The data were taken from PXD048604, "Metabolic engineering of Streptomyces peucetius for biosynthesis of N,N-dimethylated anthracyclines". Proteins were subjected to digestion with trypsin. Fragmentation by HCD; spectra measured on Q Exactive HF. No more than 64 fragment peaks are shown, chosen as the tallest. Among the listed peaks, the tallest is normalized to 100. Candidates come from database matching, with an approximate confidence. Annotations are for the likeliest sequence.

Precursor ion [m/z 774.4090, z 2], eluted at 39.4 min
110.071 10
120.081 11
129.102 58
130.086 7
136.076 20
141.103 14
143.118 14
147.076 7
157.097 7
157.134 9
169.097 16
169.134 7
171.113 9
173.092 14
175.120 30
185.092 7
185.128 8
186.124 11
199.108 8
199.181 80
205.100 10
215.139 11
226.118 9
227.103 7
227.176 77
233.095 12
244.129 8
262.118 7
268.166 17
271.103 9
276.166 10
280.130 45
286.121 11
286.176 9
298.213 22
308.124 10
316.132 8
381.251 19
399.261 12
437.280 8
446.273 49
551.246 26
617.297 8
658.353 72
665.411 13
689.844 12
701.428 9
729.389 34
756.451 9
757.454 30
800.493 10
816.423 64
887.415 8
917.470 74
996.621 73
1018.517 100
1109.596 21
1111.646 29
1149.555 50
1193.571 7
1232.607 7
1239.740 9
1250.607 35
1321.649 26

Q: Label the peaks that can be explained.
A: 1018.517 y10, 199.181 a2, 227.176 b2, 917.470 y9, 658.353 y6, 816.423 y8, 1149.555 y11, 446.273 y4, 1250.607 y12, 729.389 y7, 175.120 y1, 1321.649 y13, 298.213 b3, 381.251 b4-H2O, 268.166 internal LAT-H2O, 169.097 internal AP, 143.118 internal AV-CO, 173.092 internal AT, 141.103 internal AP-CO, 399.261 b4, 233.095 internal TM, 205.100 internal TM-CO, 276.166 y2, 286.176 internal LAT, 171.113 internal AV, 157.134 internal LA-CO, 185.128 internal LA, 617.297 y12-NH3(2+), 1232.607 y12-H2O

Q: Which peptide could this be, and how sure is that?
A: LLATMTTSAPDAVTR
Posterior probability: 99%

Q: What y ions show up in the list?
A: y1, y2, y4, y6, y7, y8, y9, y10, y11, y12 and y13.

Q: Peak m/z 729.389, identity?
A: Ion: y7. m/z: 729.389. Corresponds to the last 7 residues (APDAVTR), charge 1+.

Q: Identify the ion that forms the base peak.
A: The signal at m/z 1018.517 is annotated y10: the last 10 residues (TTSAPDAVTR), charge 1+.

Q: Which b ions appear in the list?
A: b2, b3 and b4.